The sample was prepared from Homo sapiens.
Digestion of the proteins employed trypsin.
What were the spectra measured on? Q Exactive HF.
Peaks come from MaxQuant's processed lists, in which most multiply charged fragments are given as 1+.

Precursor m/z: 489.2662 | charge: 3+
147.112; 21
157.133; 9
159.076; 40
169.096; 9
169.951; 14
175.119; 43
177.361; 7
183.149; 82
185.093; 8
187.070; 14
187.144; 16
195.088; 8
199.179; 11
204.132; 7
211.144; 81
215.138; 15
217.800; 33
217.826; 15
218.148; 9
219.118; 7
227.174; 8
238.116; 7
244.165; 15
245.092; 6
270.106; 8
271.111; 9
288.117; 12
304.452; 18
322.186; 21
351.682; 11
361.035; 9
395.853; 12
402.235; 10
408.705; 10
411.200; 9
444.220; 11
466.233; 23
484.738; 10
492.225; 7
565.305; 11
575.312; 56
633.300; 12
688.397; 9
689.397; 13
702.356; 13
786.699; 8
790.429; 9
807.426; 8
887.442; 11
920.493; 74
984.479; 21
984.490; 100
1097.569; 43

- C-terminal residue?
  K, lysine.

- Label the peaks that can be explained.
  147.112 → y1 +K
218.148 → y2 +A
466.233 → y4 +TM(ox)
565.305 → y5 +V
702.356 → y6 +H
351.682 → y6++
408.705 → y7++ +N
887.442 → y8 +A
444.220 → y8++
984.490 → y9 +P
1097.569 → y10 +L
159.076 → b2 +AS
402.235 → y4-CH4SO
920.493 → y9-CH4SO
238.116 → b3-H2O

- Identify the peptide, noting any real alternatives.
  1. ASPLLPANHVTM(ox)AK: very high

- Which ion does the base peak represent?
  m/z 984.490 is labelled y9, which refers to the last 9 residues (PANHVTMAK), charge 1+.

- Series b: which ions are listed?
  b2.

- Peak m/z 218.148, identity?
  The identity of the m/z 218.148 peak is y2: the last 2 residues (AK), charge 1+.